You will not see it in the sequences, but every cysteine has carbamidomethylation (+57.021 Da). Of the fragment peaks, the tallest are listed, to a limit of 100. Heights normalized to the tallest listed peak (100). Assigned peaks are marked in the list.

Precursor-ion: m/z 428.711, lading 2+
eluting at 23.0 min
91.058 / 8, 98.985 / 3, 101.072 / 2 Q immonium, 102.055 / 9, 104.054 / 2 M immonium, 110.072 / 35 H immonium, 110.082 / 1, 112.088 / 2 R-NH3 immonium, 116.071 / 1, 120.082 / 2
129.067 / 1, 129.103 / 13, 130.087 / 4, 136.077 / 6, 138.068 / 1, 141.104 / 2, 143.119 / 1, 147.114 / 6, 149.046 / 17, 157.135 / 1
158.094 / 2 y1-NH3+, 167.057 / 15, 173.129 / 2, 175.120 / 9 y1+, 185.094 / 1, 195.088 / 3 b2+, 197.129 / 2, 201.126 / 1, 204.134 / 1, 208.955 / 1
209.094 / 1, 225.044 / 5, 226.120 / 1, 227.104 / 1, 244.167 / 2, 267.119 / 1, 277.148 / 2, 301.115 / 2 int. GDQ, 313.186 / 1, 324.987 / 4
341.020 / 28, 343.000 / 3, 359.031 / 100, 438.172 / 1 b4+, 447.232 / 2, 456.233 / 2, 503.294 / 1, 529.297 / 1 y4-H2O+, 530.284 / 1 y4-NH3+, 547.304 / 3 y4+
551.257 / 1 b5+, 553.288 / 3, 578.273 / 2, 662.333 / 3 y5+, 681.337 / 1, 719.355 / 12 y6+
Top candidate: HGDQLMR, confident, 99%
Modified residues: none
Molecular formula: C34H57N13O11S
Calculated monoisotopic mass: 855.4021 Da
Explained intensity: 24%
From protein: TIN-ag-RP (100144548, A0MA79)
Protein positions: 340-346
Taxon: Bombyx mori

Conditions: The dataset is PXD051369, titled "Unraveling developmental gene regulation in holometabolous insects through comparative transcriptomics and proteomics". Organism of origin: Bombyx mori. Conditions of this sample: material: whole animal; time: egg, freshly laid (white); stage: egg. Enzymatic digestion was performed using trypsin. Instrument: Orbitrap Exploris 480; fragmentation: HCD.